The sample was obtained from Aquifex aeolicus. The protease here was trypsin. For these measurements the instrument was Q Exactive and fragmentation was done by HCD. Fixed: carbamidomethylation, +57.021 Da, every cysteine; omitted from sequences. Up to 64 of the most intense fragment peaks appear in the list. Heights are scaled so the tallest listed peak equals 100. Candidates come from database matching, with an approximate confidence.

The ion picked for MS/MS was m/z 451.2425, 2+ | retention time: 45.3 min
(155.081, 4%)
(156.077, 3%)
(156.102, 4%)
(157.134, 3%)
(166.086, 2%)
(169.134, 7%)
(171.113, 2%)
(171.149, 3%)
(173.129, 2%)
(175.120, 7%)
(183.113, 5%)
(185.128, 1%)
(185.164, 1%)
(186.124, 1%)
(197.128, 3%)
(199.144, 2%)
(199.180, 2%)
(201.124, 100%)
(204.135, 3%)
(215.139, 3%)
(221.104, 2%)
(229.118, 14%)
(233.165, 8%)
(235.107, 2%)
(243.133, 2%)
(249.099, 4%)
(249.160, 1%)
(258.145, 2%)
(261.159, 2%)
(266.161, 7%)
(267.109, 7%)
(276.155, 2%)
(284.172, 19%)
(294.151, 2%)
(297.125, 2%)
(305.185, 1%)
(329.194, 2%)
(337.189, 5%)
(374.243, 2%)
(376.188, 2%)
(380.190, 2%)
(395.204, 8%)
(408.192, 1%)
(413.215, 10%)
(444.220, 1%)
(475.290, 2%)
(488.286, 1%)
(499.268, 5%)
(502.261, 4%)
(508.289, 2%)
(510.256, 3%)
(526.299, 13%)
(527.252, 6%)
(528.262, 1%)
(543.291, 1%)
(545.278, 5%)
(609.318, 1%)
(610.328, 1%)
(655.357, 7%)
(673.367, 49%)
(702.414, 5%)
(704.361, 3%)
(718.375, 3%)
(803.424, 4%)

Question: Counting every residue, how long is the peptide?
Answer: Its length is 7 residues.

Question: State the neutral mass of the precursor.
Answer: The neutral mass is 900.470 Da, from (m/z − 1.00728) × 2.

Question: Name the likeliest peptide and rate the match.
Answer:
#1 DIFIEHK [99%]

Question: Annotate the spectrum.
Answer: 201.124 [a_2] | 215.139 [IE-CO internal] | 229.118 [b_2] | 233.165 [IF-CO internal] | 243.133 [IE internal] | 249.099 [EH-H2O internal] | 261.159 [IF internal] | 266.161 [y_2-H2O] | 267.109 [EH internal] | 284.172 [y_2] | 337.189 [y_5 2+] | 374.243 [IFI internal] | 376.188 [b_3] | 380.190 [IEH internal] | 395.204 [y_3-H2O] | 413.215 [y_3] | 508.289 [y_4-H2O] | 526.299 [y_4] | 655.357 [y_5-H2O] | 673.367 [y_5]

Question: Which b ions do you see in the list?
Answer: b2 and b3.

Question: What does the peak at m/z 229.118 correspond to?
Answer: The signal at m/z 229.118 corresponds to b_2, namely the first 2 residues (DI), charge 1+.